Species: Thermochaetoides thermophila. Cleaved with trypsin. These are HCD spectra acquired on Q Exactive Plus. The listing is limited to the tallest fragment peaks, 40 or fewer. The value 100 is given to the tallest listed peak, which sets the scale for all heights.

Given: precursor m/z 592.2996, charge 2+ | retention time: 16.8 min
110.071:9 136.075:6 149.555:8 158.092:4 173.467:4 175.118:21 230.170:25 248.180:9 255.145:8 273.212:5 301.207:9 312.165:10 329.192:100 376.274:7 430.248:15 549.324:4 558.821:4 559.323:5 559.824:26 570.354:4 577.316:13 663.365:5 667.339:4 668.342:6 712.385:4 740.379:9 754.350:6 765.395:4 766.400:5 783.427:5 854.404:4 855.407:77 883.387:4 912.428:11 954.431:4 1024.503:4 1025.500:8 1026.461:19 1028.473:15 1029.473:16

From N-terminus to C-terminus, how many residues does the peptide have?
Length: 8 residues.

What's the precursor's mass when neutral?
Multiplying (m/z − 1.00728) by 2 gives a neutral mass of 1182.585 Da.

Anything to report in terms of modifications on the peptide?
Yes. To be listed: a TMT 6/10/11-plex tag on the N-terminus.

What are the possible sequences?
[+229.1629]-AEFYDGPR
How sure: very high

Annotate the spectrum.
Imm-Y 136.08; y1-NH3 158.09; y1 175.12; whole tag 230.17; y2-NH3 255.15; a1 273.21; b1 301.21; y3-NH3 312.17; y3 329.19; b2 430.25; a3 549.32; b3 577.32; a4 712.39; b4 740.38; y6 754.35; b5 855.41; y7 883.39; b6 912.43

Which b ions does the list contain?
b1, b2, b3, b4, b5 and b6.

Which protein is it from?
mRNA 3'-end-processing protein RNA14 (CTHT_0016880, G0S2D8, Chaetomium thermophilum), residues 923 to 930.

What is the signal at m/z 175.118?
m/z: 175.118 | Ion: y1 | Description: the last residue (R), charge 1+

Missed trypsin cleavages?
Missed sites: 0.